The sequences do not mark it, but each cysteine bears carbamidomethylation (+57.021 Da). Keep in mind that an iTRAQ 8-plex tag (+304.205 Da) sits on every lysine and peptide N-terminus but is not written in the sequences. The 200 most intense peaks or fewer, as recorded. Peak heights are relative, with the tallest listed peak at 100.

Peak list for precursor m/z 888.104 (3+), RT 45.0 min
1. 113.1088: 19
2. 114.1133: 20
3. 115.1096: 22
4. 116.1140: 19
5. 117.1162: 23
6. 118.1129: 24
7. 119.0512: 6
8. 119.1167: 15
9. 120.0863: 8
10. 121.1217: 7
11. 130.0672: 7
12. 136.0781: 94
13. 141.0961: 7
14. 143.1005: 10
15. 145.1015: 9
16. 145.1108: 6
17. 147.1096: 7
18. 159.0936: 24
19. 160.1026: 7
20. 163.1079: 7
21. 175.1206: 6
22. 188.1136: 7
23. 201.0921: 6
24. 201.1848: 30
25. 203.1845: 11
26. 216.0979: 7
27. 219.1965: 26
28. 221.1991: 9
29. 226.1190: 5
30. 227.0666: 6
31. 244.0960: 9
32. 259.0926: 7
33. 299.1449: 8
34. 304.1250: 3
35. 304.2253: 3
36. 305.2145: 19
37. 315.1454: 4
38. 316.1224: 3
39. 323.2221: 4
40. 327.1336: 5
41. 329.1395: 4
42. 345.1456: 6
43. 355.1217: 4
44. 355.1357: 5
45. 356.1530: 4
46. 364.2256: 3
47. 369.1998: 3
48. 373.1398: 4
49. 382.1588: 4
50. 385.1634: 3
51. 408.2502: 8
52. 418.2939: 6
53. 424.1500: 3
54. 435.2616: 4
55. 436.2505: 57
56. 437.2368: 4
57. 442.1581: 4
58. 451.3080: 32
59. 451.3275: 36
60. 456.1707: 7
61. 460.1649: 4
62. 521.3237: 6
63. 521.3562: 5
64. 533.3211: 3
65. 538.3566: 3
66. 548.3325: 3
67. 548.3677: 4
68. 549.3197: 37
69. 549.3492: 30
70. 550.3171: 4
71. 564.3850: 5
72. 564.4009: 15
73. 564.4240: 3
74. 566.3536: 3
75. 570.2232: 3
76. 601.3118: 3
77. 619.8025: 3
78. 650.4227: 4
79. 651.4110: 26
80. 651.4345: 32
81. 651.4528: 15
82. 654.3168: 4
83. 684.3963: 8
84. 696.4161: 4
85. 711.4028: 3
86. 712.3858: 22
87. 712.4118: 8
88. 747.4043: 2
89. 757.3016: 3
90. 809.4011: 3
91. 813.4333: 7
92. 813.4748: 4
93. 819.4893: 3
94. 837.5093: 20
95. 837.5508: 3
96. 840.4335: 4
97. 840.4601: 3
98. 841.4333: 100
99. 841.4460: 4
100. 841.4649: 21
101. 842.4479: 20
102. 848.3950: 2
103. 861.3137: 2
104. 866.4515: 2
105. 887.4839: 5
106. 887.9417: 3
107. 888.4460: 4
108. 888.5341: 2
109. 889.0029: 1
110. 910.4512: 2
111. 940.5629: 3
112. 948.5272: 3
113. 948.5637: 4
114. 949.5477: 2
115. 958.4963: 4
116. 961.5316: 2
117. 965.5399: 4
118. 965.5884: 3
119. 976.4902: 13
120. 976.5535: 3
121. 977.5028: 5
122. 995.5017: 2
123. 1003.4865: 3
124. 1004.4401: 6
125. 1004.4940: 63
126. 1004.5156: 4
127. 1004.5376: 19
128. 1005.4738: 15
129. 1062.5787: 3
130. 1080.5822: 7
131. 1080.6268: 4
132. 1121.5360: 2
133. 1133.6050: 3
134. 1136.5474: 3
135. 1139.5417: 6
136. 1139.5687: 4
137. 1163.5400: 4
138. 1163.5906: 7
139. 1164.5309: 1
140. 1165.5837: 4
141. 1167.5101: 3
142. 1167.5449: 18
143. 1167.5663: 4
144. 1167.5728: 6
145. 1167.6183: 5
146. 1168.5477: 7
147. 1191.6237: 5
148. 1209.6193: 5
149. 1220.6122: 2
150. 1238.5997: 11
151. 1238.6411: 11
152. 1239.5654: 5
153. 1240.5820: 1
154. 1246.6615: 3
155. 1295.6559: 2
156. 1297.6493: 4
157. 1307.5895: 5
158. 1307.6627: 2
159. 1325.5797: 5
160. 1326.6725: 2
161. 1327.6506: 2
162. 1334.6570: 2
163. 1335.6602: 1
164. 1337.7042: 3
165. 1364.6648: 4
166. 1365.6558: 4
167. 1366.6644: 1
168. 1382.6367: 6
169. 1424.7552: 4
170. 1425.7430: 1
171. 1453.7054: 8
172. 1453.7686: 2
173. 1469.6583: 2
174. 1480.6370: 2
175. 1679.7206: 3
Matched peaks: 451.31 [y1 +K], 564.40 [y2 +L], 651.43 [y3 +S], 837.51 [y4 +W], 1080.58 [y6 +DQ], 1209.62 [y7 +E], 1337.70 [y9 +GA], 1424.76 [y10 +S], 436.25 [b1 +M], 712.41 [b3 +IY], 841.43 [b4 +E], 1004.52 [b5 +Y], 1167.57 [b6 +Y], 1238.60 [b7 +A], 1382.64 [b9 +SG], 1453.71 [b10 +A], 819.49 [y4-H2O], 948.56 [y5-NH3], 1062.58 [y6-H2O], 1191.62 [y7-H2O], 1220.61 [b7-H2O], 1364.66 [b9-H2O], 1679.72 [b12-H2O], 408.25 [a1], 684.40 [a3], 1139.57 [a6], 216.10 [internal ASG], 136.08 [imm. Y], 159.09 [imm. W], 113.11 [reporter ion], 114.11 [reporter ion], 115.11 [reporter ion], 116.11 [reporter ion], 117.12 [reporter ion], 118.11 [reporter ion], 119.12 [reporter ion], 121.12 [reporter ion]
Likeliest peptide: MIYEYYASGAEDQWSLK
Match confidence: 0.99
Modified residues: only the fixed ones
Bond coverage: 14 of 16
Order not shown by the fragments: I2-Y3, D12-Q13

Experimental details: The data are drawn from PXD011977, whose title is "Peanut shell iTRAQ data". Derived from Arachis hypogaea. The digest was prepared with trypsin. Instrument = TripleTOF 5600.